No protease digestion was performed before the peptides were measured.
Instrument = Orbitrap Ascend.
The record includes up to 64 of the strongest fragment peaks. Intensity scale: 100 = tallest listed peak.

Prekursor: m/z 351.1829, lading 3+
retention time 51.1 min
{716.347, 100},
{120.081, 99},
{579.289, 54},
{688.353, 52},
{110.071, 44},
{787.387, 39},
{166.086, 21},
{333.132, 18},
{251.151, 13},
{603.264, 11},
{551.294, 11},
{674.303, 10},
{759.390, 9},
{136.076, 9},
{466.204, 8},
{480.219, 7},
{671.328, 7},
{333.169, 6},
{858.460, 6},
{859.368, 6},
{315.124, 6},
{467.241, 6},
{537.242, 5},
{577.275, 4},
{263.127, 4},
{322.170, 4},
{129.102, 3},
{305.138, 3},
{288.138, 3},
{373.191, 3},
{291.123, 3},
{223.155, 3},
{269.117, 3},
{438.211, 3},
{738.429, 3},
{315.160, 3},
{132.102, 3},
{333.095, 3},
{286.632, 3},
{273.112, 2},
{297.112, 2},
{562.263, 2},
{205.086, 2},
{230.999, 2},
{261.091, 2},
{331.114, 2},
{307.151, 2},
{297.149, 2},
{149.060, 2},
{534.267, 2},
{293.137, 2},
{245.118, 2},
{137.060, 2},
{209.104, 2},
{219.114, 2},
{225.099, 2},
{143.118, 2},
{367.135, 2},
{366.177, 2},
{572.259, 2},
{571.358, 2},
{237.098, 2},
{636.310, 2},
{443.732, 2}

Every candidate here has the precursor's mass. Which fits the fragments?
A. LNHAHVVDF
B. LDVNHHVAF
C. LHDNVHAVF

The answer is C. Matched b and y ions per candidate: 2 for A, 4 for B and 8 for C.

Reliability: secure, 99%
Fragment matches: 166.086 y1, 251.151 b2, 366.177 b3, 480.219 b4, 579.289 b5, 716.347 b6, 787.387 b7, 443.732 b8^2+, 562.263 b5-NH3, 223.155 a2, 551.294 a5, 688.353 a6, 759.390 a7, 209.104 internal HA, 367.135 internal HDN, 466.204 internal HDNV, 110.071 imm H, 120.081 imm F